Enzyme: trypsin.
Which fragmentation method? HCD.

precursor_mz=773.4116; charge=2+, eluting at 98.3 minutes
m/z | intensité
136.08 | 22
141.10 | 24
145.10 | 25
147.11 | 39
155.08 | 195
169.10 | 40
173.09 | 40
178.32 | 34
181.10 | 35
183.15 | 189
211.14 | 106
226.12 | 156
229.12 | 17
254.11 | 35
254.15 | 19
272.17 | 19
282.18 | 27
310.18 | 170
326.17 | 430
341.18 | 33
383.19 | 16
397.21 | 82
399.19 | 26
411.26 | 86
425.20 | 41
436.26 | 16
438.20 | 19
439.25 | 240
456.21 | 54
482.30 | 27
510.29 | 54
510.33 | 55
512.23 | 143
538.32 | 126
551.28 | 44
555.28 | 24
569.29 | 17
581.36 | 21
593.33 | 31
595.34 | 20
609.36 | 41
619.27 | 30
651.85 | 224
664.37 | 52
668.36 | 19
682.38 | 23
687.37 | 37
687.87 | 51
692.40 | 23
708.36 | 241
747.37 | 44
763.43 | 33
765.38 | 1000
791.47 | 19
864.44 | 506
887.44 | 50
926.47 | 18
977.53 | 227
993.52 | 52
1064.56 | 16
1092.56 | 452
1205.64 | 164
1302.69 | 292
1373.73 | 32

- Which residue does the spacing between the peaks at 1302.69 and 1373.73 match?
  The difference is 71.04, which corresponds to alanine (A), residue mass 71.04.

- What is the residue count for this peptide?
  15 residues in total.

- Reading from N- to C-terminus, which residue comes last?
  The residue is lysine (K).

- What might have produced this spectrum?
  ATAPLDLVGPVSDYK
Assignment confidence: 99%

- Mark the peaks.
  136.08 imm(Y) | 141.10 int AP-CO | 145.10 a2 | 147.11 y1 | 155.08 b2-H2O | 169.10 int AP | 173.09 b2 | 183.15 int PL-CO | 211.14 int PL | 226.12 b3-H2O | 229.12 int LD | 254.15 int VGP | 282.18 int APL | 310.18 y2 | 326.17 int PLD | 341.18 b4 | 383.19 y7^2+ | 397.21 int APLD | 399.19 int PVSD | 425.20 y3 | 436.26 b5-H2O | 439.25 int PLDL | 512.23 y4 | 538.32 int PLDLV | 551.28 b6-H2O | 569.29 b6 | 595.34 int PLDLVG | 651.85 y12^2+ | 664.37 b7-H2O | 682.38 b7 | 687.37 y13^2+ | 687.87 y13^2+ 13C | 708.36 y6 | 747.37 y7-H2O | 763.43 b8-H2O | 765.38 y7 | 864.44 y8 | 977.53 y9 | 1092.56 y10 | 1205.64 y11 | 1302.69 y12 | 1373.73 y13

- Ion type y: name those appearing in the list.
  y1, y2, y3, y4, y6, y7, y8, y9, y10, y11, y12 and y13.

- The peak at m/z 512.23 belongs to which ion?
  m/z 512.23 corresponds to y4, i.e. the last 4 residues (SDYK), charge 1+.

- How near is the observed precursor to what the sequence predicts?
  Theoretical m/z = 773.4116, thus error = 0.0 ppm.